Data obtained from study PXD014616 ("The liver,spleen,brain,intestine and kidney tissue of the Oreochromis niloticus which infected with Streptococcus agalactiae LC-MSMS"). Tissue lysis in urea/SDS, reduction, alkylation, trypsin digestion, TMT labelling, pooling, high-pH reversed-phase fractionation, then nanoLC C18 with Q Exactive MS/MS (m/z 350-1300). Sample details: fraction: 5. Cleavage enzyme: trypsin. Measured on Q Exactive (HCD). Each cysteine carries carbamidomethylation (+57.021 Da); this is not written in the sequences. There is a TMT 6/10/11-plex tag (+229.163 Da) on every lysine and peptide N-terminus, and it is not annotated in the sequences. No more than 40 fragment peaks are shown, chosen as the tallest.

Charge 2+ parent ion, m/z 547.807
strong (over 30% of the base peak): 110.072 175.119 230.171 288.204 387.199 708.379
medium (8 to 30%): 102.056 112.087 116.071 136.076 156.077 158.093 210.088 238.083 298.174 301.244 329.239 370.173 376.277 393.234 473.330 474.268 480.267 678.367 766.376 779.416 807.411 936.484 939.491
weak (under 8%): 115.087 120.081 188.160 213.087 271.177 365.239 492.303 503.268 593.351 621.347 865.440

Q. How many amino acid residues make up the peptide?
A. It contains 7 residues.

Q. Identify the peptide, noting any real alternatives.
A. {"VYEGEIR": 0.99}

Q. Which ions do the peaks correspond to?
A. imm. E = 102.056, imm. R-NH3 = 112.087, imm. Y = 136.076, y1-NH3 = 158.093, y1 = 175.119, cleaved tag = 230.171, y2-NH3 = 271.177, y2 = 288.204, a1 = 301.244, b1 = 329.239, y4 = 474.268, b2 = 492.303, a3 = 593.351, b3 = 621.347, b4 = 678.367, y6 = 766.376, a5 = 779.416, b5 = 807.411

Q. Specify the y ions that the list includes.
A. y1, y2, y4 and y6.

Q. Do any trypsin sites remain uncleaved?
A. None.

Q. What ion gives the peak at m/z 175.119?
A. The ion observed at m/z 175.119 is y1. It represents the last residue (R), charge 1+.

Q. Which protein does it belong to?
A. Xanthine dehydrogenase/oxidase (M1ZML5), residues 731 to 737 (shared; other genes: 1).